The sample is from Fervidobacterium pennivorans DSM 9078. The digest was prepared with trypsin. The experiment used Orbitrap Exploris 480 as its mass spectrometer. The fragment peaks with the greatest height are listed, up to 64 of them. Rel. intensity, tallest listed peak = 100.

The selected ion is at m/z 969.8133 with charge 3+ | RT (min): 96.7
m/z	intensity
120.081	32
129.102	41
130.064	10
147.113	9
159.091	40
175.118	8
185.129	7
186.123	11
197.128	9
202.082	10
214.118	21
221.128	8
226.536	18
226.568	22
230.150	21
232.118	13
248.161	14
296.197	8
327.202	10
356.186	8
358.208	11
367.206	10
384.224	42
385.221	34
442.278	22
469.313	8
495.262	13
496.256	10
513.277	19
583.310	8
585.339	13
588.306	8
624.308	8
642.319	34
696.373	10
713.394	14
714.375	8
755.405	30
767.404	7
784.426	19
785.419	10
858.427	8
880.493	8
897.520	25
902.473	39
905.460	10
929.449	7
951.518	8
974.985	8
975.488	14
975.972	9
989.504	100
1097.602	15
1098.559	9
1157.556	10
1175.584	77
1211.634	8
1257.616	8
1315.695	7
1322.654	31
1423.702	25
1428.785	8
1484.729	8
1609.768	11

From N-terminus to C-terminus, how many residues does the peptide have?
Number of residues: 25.

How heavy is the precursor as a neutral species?
Computed: 2906.418 Da. Method: (m/z − 1.00728) × 3.

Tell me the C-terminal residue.
K = lysine.

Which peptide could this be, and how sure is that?
1. TKQNLQALAENSGETFWSFIEQHTK | high

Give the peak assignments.
120.081 imm(F); 129.102 y1-H2O; 147.113 y1; 159.091 imm(W); 185.129 internal-AL; 202.082 internal-NS; 230.150 b2; 248.161 y2; 358.208 b3; 367.206 y3-H2O; 384.224 internal-QALA; 385.221 y3; 495.262 y8++; 496.256 y4-NH3; 513.277 y4; 585.339 b5; 624.308 y5-H2O; 642.319 y5; 696.373 b6-NH3; 713.394 b6; 755.405 y6; 767.404 b7-NH3; 784.426 b7; 858.427 b16-NH3++; 880.493 b8-NH3; 897.520 b8; 902.473 y7; 951.518 b9-NH3; 989.504 y8; 1097.602 b10; 1175.584 y9; 1211.634 b11; 1322.654 y10; 1423.702 y11; 1484.729 b14; 1609.768 y13

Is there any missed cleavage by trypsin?
Yes; the enzyme missed 1, after K2.

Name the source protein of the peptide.
Methyl-accepting chemotaxis protein (Ferpe_0218, H9UA26), residues 40 to 64.

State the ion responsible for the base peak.
m/z 989.504 is identified as y8, representing the last 8 residues (SFIEQHTK), charge 1+.